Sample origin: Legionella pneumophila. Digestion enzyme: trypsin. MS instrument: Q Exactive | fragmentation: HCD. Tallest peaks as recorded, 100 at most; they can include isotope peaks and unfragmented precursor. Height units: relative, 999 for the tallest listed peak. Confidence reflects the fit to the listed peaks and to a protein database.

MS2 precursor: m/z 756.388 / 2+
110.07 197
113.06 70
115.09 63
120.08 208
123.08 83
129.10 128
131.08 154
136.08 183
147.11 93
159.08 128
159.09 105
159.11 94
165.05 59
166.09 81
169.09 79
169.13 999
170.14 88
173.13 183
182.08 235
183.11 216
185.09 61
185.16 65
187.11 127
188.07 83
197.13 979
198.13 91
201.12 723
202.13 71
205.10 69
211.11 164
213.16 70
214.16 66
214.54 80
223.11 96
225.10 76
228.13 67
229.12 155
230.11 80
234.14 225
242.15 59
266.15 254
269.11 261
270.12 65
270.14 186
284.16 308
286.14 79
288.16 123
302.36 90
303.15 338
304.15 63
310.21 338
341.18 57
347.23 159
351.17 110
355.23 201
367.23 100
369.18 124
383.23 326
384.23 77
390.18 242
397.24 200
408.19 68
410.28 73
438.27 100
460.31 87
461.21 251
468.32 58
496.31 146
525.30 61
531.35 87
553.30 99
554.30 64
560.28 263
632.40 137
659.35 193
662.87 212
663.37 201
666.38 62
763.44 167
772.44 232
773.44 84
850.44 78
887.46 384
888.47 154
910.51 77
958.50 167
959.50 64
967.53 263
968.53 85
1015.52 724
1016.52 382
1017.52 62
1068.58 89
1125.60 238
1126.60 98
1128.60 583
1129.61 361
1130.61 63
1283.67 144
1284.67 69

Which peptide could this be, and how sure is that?
EVGTGTGFMTALLSK
Estimated confidence: 0.90
Also possible: none found

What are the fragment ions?
147.11 = y1; 234.14 = y2; 347.23 = y3; 460.31 = y4; 531.35 = y5; 632.40 = y6; 763.44 = y7; 910.51 = y8; 967.53 = y9; 1068.58 = y10; 1125.60 = y11; 1283.67 = y13; 229.12 = b2; 286.14 = b3; 129.10 = y1-H2O; 211.11 = b2-H2O; 369.18 = b4-H2O; 201.12 = a2; 120.08 = imm. F; 202.13 = a2 M+1; 968.53 = y9 M+1; 1126.60 = y11 M+1; 1284.67 = y13 M+1

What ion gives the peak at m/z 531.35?
At m/z 531.35: y5, corresponding to the last 5 residues (ALLSK), charge 1+.